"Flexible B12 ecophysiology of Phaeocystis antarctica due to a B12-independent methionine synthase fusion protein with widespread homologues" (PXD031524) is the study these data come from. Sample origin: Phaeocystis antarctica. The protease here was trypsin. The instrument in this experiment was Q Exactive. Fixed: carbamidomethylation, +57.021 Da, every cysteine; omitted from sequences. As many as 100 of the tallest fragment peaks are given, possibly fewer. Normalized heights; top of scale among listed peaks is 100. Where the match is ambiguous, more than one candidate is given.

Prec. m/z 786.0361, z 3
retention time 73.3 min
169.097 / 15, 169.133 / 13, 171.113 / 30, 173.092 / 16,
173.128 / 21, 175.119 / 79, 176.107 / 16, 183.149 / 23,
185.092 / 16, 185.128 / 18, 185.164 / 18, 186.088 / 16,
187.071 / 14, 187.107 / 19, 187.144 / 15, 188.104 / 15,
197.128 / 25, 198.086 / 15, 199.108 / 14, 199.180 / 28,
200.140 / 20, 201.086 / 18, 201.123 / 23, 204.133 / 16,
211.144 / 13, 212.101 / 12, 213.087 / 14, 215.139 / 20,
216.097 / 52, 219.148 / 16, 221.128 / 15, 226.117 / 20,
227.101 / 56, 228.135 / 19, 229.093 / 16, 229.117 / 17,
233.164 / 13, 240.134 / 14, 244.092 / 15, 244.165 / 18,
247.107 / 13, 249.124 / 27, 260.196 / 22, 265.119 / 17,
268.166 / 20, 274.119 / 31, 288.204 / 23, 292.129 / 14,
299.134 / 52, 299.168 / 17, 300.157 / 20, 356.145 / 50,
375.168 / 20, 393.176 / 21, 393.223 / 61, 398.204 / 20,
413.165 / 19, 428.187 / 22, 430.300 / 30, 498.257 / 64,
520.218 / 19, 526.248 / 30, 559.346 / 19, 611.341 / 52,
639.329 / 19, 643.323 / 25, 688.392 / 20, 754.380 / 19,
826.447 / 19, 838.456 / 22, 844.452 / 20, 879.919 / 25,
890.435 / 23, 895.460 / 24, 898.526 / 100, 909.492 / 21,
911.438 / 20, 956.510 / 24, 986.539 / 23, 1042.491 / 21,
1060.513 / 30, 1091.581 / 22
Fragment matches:
- 187.144: y(3)^2
- 260.196: y(2)
- 274.119: b(3)-H2O
- 292.129: b(3)
- 375.168: b(4)-H2O
- 393.176: b(4)
- 393.223: y(7)^2
- 430.300: y(4)
- 559.346: y(5)
- 688.392: y(6)
- 898.526: y(8)
First choice: GSFTYDDSGTGANNALPEEGLLK
Conf.: 90%
PTMs: none
Formula: C101H154N26O39
Calculated monoisotopic mass: 2355.0866 Da
Precursor mass error: -0.1 ppm
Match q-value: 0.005
Species: Phaeocystis antarctica
Measured neutral mass: 2355.086 Da